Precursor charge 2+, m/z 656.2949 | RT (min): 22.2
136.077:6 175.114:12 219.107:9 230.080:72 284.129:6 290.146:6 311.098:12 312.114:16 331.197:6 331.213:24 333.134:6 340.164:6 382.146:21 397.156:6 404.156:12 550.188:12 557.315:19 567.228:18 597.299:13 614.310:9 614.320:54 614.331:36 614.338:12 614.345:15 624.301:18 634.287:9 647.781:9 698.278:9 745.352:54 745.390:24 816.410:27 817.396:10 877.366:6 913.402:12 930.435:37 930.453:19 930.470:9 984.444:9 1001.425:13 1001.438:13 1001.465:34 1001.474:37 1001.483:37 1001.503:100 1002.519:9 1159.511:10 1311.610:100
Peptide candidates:
- YM[+15.9949]ANAMGPEGVR	0.99
Modifications: oxidation on M2; Elemental formula: C54H86N16O18S2; Share of listed intensity explained: 28%; Backbone bonds with an ion: 7 of 11; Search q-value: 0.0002; Protein's organism: Escherichia coli
Peak labels: 136.08 imm. Y; 331.21 y3; 382.15 b3; 557.32 y5; 567.23 b5; 597.30 y6-NH3; 614.32 y6; 624.30 prec-CH4SO²⁺; 647.78 prec-NH3²⁺; 698.28 b6; 816.41 y8; 930.45 y9; 984.44 y10-NH3; 1001.48 y10

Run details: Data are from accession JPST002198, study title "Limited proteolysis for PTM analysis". A mycobacterial DNA-binding protein with a long lysine-rich intrinsically disordered region was analysed for post-translational modifications by limited trypsin proteolysis. The native mycobacterial protein was compared with a recombinant version expressed in E. coli, which lacked the lysine methylation. Proteins were digested with trypsin. Instrument = TripleTOF 5600.